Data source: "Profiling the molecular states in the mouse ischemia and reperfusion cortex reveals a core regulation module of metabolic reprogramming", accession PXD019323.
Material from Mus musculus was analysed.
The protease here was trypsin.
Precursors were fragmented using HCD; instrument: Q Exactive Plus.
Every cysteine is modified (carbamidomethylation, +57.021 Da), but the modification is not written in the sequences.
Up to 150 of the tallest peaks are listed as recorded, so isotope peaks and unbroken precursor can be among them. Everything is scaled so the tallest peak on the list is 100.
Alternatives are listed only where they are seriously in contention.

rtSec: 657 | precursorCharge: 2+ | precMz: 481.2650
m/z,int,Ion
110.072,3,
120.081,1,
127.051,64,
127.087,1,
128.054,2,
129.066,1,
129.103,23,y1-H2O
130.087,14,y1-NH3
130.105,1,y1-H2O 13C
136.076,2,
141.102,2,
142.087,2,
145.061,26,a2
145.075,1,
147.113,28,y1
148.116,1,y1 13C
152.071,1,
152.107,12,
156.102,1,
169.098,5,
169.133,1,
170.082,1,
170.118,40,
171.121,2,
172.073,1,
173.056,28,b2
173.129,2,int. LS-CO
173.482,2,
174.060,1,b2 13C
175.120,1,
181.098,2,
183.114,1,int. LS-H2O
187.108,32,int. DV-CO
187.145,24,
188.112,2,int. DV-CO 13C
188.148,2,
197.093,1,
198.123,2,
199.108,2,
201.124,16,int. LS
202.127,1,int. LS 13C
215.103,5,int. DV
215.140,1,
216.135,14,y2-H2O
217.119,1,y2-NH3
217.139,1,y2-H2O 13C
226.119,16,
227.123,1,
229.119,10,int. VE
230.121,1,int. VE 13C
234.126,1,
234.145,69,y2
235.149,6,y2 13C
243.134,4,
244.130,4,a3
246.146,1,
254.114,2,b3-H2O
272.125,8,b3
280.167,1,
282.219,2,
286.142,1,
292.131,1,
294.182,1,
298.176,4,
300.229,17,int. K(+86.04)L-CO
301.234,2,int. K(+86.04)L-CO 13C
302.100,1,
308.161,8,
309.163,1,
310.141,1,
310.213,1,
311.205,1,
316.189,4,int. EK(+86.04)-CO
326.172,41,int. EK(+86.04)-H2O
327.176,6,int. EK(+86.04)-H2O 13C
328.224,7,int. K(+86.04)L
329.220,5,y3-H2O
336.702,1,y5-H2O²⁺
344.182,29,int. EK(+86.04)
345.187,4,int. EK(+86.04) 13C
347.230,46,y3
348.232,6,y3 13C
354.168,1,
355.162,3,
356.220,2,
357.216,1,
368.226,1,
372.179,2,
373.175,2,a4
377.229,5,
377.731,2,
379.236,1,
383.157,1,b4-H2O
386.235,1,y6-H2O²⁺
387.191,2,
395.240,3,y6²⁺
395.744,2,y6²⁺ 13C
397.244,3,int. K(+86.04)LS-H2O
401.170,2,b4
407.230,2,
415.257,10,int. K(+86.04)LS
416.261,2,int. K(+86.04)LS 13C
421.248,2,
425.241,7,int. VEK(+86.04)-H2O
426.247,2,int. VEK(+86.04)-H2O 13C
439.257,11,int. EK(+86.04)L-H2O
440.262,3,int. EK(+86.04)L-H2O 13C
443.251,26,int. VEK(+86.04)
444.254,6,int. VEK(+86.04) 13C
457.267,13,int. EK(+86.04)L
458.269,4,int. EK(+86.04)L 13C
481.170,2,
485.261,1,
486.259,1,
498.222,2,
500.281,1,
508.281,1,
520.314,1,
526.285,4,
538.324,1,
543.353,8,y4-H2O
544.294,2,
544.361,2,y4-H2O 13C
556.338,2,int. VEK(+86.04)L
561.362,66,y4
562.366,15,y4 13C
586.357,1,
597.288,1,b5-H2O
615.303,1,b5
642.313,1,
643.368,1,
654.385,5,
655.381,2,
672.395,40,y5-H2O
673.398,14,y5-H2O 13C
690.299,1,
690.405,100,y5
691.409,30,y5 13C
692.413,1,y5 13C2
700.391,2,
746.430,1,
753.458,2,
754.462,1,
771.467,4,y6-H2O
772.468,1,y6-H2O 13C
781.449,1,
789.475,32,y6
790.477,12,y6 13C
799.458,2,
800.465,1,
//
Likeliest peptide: GDVEK(+86.04)LSK
Probability correct: 90%
Precursor error: +2.8 ppm | Bond coverage: 6 of 7 | Protein: Actin-related protein 2 (Actr2, P61161) | Residues: 332-339 | Observed mass: 960.515 Da | Order taken from the database: G1-D2